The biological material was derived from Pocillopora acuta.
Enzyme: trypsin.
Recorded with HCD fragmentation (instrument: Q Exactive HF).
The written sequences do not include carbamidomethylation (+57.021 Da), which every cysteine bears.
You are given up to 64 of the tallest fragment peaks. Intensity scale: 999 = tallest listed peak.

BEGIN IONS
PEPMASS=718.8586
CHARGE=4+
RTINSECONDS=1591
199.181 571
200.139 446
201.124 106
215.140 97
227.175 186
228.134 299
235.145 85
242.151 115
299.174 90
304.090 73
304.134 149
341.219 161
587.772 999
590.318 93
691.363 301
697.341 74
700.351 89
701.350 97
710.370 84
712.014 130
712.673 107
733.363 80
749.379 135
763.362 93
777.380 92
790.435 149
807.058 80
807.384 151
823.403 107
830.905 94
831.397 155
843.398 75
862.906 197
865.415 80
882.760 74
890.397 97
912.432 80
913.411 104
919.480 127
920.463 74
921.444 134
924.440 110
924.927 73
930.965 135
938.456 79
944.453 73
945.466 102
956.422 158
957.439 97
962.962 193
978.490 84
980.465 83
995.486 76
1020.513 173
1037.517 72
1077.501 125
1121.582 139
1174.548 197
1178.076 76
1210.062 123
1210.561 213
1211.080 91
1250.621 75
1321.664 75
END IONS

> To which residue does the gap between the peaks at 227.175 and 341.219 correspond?
That is a gap of 114.044, so it matches asparagine (N) (residue mass 114.043).

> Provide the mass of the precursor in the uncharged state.
It comes to 2871.405 Da, via (m/z − 1.00728) × 4.

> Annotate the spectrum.
- 590.32: y(5)
- 691.36: y(6) +T
- 790.44: y(7) +V
- 919.48: y(8) +E
- 1020.51: y(9) +T
- 1121.58: y(10) +T
- 1250.62: y(11) +E
- 1321.66: y(12) +A
- 1174.55: y(20)++
- 1210.06: y(21)++ +A
- 807.06: y(21)+++
- 882.76: y(23)+++ +NL
- 920.46: y(24)+++ +I
- 227.18: b(2) +LI
- 341.22: b(3) +N
- 1178.08: y(21)-CH4SO++
- 199.18: a(2)
- 299.17: int NLA
- 1210.56: y(21)++ iso1

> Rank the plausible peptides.
LINLAEDDM[+15.9949]TKYKAETTEVTTENVK
Assignment confidence: very high
Could also be: n/a

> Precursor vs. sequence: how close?
The expected m/z is 718.8588, making the error -0.2 ppm.